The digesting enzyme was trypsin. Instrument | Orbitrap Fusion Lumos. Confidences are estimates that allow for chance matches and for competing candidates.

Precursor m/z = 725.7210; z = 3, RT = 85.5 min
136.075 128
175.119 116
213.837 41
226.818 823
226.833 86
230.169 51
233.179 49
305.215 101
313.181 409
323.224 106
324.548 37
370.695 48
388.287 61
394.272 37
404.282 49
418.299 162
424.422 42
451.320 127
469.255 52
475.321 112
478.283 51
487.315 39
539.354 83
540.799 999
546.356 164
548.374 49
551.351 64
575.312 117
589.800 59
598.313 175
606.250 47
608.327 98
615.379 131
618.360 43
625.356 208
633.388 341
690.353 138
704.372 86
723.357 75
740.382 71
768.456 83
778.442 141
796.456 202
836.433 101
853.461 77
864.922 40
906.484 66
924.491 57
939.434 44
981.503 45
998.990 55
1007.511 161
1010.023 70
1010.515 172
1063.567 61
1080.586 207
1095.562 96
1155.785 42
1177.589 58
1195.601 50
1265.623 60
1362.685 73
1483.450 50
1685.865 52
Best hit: [+304.2071]-LGASYPSN[+0.9840]GGIIDFFRR
Confidence: 99%
Elemental formula: C93[13C]7H152N24[15N]2O28 | Error: -1.5 ppm | Explained intensity: 61% | Backbone bonds with an ion: 12 of 16 | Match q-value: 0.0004 | Precursor neutral mass: 2174.141 Da | Residues the ladder does not order: P6-S7, G9-I11, F15-R16
What each peak is:
136.075 128 Imm-Y
175.119 116 y1
213.837 41 ?
226.818 823 ?
226.833 86 ?
230.169 51 ?
233.179 49 ?
305.215 101 tag ion
313.181 409 y4 2+
323.224 106 ?
324.548 37 ?
370.695 48 y5 2+
388.287 61 ?
394.272 37 ?
404.282 49 ?
418.299 162 b1
424.422 42 ?
451.320 127 ?
469.255 52 ?
475.321 112 b2
478.283 51 y3
487.315 39 ?
539.354 83 ?
540.799 999 y9 2+
546.356 164 b3
548.374 49 ?
551.351 64 ?
575.312 117 ?
589.800 59 y10-NH3 2+
598.313 175 y10 2+
606.250 47 ?
608.327 98 y4-NH3
615.379 131 b4-H2O
618.360 43 ?
625.356 208 y4
633.388 341 b4
690.353 138 y12 2+
704.372 86 ?
723.357 75 y5-NH3
740.382 71 y5
768.456 83 a5
778.442 141 b5-H2O
796.456 202 b5
836.433 101 y6-NH3
853.461 77 y6
864.922 40 ?
906.484 66 ?
924.491 57 ?
939.434 44 ?
981.503 45 ?
998.990 55 ?
1007.511 161 ?
1010.023 70 ?
1010.515 172 ?
1063.567 61 y9-NH3
1080.586 207 y9
1095.562 96 b8
1155.785 42 ?
1177.589 58 ?
1195.601 50 ?
1265.623 60 y11-NH3
1362.685 73 y12-NH3
1483.450 50 ?
1685.865 52 ?